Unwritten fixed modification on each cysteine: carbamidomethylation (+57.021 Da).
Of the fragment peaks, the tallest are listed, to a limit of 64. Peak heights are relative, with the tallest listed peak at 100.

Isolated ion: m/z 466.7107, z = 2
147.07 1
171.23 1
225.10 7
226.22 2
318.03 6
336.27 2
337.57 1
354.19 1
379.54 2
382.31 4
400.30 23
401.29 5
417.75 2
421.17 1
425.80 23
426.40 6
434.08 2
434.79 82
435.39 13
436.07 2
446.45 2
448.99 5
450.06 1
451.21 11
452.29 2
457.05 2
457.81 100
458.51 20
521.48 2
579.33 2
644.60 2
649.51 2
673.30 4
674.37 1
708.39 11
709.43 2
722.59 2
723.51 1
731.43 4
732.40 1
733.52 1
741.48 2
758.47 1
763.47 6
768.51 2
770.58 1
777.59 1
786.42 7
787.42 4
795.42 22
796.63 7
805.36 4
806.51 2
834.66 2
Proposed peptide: HSEDM[Oxidation]GIK, near certain, 99%
PTMs: oxidation on M5; Precursor mass error: -0.1 ppm; Share of listed intensity explained: 45%; Source protein: Dihydrolipoyl dehydrogenase (HNR31_000918, A0A7W0BXL3); Measured neutral mass: 931.407 Da; Order not shown by the fragments: E3-G6
Ion assignments: 225.10: b2, 336.27: b3-H2O, 451.21: b4-H2O, 452.29: b4-H2O iso1, 457.81: precursor-H2O^2, 458.51: precursor-NH3^2, 673.30: b6, 674.37: b6 iso1, 708.39: y6, 709.43: y6 iso1, 786.42: b7, 787.42: b7 iso1, 795.42: y7

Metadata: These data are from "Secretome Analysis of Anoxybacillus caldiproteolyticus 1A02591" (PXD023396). Sample source (organism): Thermaerobacillus caldiproteolyticus. Secreted proteases of a thermophilic deep-sea hydrothermal vent bacterium were surveyed to understand its role in organic nitrogen degradation. The strain was grown in casein medium and the culture supernatant proteome was analysed in a single run. Culture supernatant after 12 h at 55°C in casein medium; proteins precipitated with TCA/acetone, denatured in guanidine-HCl, reduced, alkylated, trypsin digested, ZipTip C18 desalted; LC-MS/MS on LTQ Orbitrap Elite. Sample conditions: strain: 1A02591; material: culture supernatant (secretome); medium: casein medium (0.3% casein, 0.2% yeast extract, artificial seawater, pH 7.5); time: 12 h growth at 55°C; extract: TCA/acetone precipitated proteins, trypsin digest; genome: JAEILW000000000. Proteins were subjected to digestion with trypsin. Note that the data were acquired on LTQ Orbitrap Elite with CID fragmentation. Fragment tolerance: 0.5 m/z.